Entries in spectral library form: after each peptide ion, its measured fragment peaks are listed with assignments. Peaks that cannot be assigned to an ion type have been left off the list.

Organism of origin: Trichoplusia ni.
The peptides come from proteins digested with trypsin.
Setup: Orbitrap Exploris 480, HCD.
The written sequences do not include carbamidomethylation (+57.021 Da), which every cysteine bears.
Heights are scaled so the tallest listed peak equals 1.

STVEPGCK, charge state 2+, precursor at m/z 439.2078
BEGIN PEAKS
689.328[0.15] (y6)
590.261[0.10] (y5)
572.249[0.28] (y5-H2O)
461.217[1.00] (y4)
443.207[0.04] (y4-H2O)
364.166[0.16] (y3)
330.166[0.03] (int TVE)
315.112[0.12] (int PGC)
307.144[0.11] (y2)
287.117[0.04] (y5-NH3²⁺)
270.145[0.15] (b3-H2O)
229.118[0.06] (int VE)
201.123[0.16] (int TV)
189.087[0.18] (b2)
173.128[0.09] (int TV-CO)
171.076[0.12] (b2-H2O)
161.092[0.25] (a2)
147.113[0.12] (y1)
133.043[0.06] (immonium C(cam))
130.086[0.13] (y1-NH3)
129.102[0.26] (y1-H2O)
END PEAKS
Probability correct: 0.99

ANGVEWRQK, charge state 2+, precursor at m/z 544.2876
BEGIN PEAKS
1016.526[0.05] (y8)
941.461[0.03] (b8)
902.484[0.58] (y7)
885.460[0.06] (y7-NH3)
845.462[0.16] (y6)
813.401[0.04] (b7)
746.394[1.00] (y5)
729.369[0.15] (y5-NH3)
728.383[0.15] (y5-H2O)
617.352[0.53] (y4)
535.774[0.19] (precursor-NH3²⁺)
535.282[0.06] (precursor-H2O²⁺)
508.767[0.17] (y8²⁺)
500.254[0.09] (y8-NH3²⁺)
472.229[0.04] (int EWR)
451.745[0.22] (y7²⁺)
431.272[0.13] (y3)
423.234[0.05] (y6²⁺)
414.246[0.04] (y3-NH3)
373.701[0.06] (y5²⁺)
364.695[0.07] (y5-H2O²⁺)
325.150[0.05] (b4-NH3)
271.140[0.05] (int NGV)
258.144[0.04] (y2-NH3)
243.108[0.41] (b3)
226.082[0.04] (b3-NH3)
225.098[0.06] (b3-H2O)
186.087[0.30] (b2)
172.072[0.09] (int NG)
169.061[0.16] (b2-NH3)
159.091[0.05] (immonium W)
158.092[0.06] (a2)
157.097[0.06] (int GV)
147.113[0.08] (y1)
130.086[0.05] (y1-NH3)
129.102[0.20] (y1-H2O)
END PEAKS
Probability correct: 0.99

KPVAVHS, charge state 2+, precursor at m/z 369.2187
BEGIN PEAKS
609.336[1.00] (y6)
591.324[0.17] (y6-H2O)
512.282[0.21] (y5)
504.291[0.36] (int PVAVH)
495.328[0.49] (b5)
467.333[0.07] (a5)
413.214[0.20] (y4)
367.235[0.32] (int PVAV)
360.709[0.10] (precursor-NH3²⁺)
360.213[0.08] (precursor-H2O²⁺)
342.178[0.13] (y3)
325.225[0.08] (b3)
316.699[0.17] (b6²⁺)
305.171[0.40] (y6²⁺)
296.167[0.07] (y6-H2O²⁺)
268.165[0.39] (int PVA)
243.108[0.82] (y2)
237.135[0.11] (int VH)
226.155[0.08] (b2)
225.098[0.32] (y2-H2O)
197.128[0.11] (int PV)
169.134[0.21] (int PV-CO)
END PEAKS
Probability correct: 0.99

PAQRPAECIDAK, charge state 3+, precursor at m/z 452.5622
BEGIN PEAKS
910.420[0.16] (b8)
903.427[0.12] (y8)
750.387[0.19] (b7)
735.335[0.06] (y6)
629.814[0.94] (y11²⁺)
620.809[0.08] (y11-H2O²⁺)
606.289[0.05] (y5)
594.294[0.23] (y10²⁺)
569.771[0.12] (b10²⁺)
561.254[0.05] (b10-NH3²⁺)
455.714[0.28] (b8²⁺)
446.259[0.05] (y4)
436.230[0.08] (b4-NH3)
389.149[0.08] (int CID)
375.698[0.07] (b7²⁺)
356.205[0.08] (int AQR)
333.177[0.13] (y3)
315.166[0.06] (y3-H2O)
297.156[0.05] (b3)
229.119[0.05] (int ID)
218.149[1.00] (y2)
201.123[0.06] (y2-NH3)
200.140[0.13] (y2-H2O)
200.103[0.05] (int AQ)
169.097[0.21] (b2)
147.113[0.58] (y1)
141.102[0.53] (a2)
133.043[0.19] (immonium C(cam))
130.086[0.36] (y1-NH3)
129.102[0.70] (y1-H2O)
END PEAKS
Probability correct: 0.99